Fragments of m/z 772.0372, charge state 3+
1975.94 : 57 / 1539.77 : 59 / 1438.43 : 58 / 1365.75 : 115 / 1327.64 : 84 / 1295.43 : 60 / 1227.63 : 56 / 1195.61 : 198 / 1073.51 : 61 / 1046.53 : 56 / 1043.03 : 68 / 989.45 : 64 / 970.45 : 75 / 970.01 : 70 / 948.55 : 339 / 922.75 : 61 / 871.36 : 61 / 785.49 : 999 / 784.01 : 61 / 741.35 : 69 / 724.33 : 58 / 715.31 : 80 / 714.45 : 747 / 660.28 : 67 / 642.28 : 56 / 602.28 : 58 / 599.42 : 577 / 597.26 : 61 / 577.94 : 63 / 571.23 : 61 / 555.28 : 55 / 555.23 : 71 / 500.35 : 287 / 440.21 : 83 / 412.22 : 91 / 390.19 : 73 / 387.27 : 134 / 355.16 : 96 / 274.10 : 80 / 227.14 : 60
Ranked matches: {"GESLADSVQTMSC(+57.02)YADVIVLR": 0.90}
Calculated monoisotopic mass: 2313.0981 Da
Error: -3.6 ppm
Intensity explained: 67%
Bond coverage: 9 of 20
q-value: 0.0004
Protein: Multifunctional protein CAD (Cad, B2RQC6)
Protein positions: 2004-2024
Taxon: Mus musculus
Neutral mass: 2313.090 Da
Order taken from the database: G1-S3, L4-S7, V8-M11, S12-C13, V19-R21
Matched peaks: y3 at 387.27 | y4 at 500.35 | y5 at 599.42 | y6 at 714.45 | y7 at 785.49 | y8 at 948.55 | y10 at 1195.61 | b3 at 274.10 | b7 at 660.28 | b5-H2O at 440.21 | b6-H2O at 555.23 | b7-H2O at 642.28 | b10-H2O at 970.45

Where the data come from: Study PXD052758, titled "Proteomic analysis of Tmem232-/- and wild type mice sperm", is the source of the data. The sample comes from Mus musculus. Sample conditions: material: sperm from caudal epididymis; time: 8 weeks old; multiplexed genotypes: Tmem232 knockout and wild type. Cleaved with trypsin. Source instrument: timsTOF Pro. Note that fragments of known charge are reported as if singly charged.